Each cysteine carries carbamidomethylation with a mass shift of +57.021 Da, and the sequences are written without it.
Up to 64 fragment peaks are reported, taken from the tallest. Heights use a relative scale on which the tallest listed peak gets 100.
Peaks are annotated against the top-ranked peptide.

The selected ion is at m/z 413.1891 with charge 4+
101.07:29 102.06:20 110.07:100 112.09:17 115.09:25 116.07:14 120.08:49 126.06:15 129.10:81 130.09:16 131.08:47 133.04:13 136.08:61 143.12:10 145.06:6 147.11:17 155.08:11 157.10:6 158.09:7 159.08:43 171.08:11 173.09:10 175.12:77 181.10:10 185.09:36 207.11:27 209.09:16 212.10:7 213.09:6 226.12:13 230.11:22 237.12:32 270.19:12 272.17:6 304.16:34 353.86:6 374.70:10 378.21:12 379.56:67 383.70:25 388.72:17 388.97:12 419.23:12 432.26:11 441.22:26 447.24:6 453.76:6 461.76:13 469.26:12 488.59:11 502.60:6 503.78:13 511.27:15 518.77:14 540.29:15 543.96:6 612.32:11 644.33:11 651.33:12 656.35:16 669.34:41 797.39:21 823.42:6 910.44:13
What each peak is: 175.12 [y1], 304.16 [y2], 441.22 [y3], 540.29 [y4], 669.34 [y5], 797.39 [y6], 158.09 [y1-NH3], 651.33 [y5-H2O], 101.07 [Q immonium], 102.06 [E immonium], 110.07 [H immonium], 112.09 [R-NH3 immonium], 133.04 [C(cam) immonium], 136.08 [Y immonium]
Possible peptides:
#1 ACTYNDKQEVHER | very high, 98%
Mods: only the fixed ones
Theoretical neutral mass: 1648.7264 Da
Matched intensity: 35%
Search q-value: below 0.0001
Protein: rRNA biogenesis protein RRP5 (NCU06272, Q7SB69)
Location: 1587-1599
Taxon: Neurospora crassa
Residues the ladder does not order: A1-K7

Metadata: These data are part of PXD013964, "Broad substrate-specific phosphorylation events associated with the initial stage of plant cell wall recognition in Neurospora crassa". The sample was obtained from Neurospora crassa. Conditions of this sample: strain: FGSC 2489; genotype: wild type; medium: Vogel's salts, pre-grown on 2% sucrose; treatment: D-galacturonic acid + L-rhamnose; dose: 1 mM each; time: 2 minute. For digestion, trypsin was used. MS used: Q Exactive.